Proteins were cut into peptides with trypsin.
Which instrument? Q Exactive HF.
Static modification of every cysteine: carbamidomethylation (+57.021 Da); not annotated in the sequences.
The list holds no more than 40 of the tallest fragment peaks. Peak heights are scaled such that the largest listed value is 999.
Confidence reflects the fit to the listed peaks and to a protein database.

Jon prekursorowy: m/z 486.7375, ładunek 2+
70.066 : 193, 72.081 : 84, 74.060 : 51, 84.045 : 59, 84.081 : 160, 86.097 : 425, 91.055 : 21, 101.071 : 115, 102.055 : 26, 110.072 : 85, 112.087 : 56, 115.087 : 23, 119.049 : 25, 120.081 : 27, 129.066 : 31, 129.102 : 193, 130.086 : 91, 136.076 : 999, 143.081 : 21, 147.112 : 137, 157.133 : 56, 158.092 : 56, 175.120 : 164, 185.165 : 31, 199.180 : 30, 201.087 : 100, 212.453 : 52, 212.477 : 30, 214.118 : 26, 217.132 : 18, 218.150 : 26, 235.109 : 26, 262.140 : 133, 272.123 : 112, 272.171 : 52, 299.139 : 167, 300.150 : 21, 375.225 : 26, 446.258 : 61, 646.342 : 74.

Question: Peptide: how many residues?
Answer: Peptide length = 8 residues.

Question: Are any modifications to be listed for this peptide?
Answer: Modifications to report: none.

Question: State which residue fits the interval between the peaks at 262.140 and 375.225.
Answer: The step is 113.085; leucine or isoleucine (L/I) has residue mass 113.084 and matches it.

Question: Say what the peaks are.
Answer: Imm-Y (136.08), Imm-L/I (86.10), y1-18 (129.10), a2 (299.14), Imm-K-17 (84.08), y1 (147.11), y2 (262.14), int AEA (272.12), int AE (201.09), y1-17 (130.09), y6 (646.34), y4 (446.26), Imm-E-18 (84.05), Imm-E (102.06), int YA (235.11), y3 (375.23)

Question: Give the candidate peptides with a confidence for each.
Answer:
1) YYAEALDK, high

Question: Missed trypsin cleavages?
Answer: None were missed.

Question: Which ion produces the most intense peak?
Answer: The peak at m/z 136.076 is assigned to Imm-Y, which represents the immonium ion of tyrosine.